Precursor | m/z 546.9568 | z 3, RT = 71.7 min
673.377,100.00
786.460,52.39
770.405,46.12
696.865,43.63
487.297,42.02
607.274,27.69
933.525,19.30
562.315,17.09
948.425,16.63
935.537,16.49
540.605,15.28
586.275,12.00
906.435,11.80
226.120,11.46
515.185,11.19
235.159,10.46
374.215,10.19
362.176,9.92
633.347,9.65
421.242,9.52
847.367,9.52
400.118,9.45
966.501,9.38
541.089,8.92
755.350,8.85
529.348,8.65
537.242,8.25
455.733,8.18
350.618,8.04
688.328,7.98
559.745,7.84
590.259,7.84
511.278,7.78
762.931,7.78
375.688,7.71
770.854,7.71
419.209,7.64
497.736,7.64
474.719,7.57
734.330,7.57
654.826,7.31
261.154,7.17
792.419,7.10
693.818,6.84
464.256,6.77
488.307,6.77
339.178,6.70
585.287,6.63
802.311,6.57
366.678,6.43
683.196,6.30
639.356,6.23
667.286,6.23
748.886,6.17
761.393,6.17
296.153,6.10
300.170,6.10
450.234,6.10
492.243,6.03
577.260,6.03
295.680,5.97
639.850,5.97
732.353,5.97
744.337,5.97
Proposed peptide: VFDTDKFIWLQAR
How sure: confident
Chemical formula: C78H115N19O20
Monoisotopic mass: 1637.8566 Da
Precursor error: -4.9 ppm
Intensity explained: 45%
Backbone bonds with an ion: 8 of 12
Fragment matches: y3 at 374.215, y4 at 487.297, y5 at 673.377, y6 at 786.460, y7 at 933.525, y10++ at 639.356, y11++ at 696.865, y12++ at 770.405, b3 at 362.176, b8 at 966.501, y12-H2O++ at 761.393, b6-H2O at 688.328, int. IW at 300.170, int. TDKF at 492.243

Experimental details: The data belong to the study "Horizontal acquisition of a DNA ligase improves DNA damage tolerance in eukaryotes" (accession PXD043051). The biological material was derived from Adineta vaga. Sample conditions: material: whole animal soluble protein extract. Digestion of the proteins employed trypsin. Which instrument? timsTOF Pro.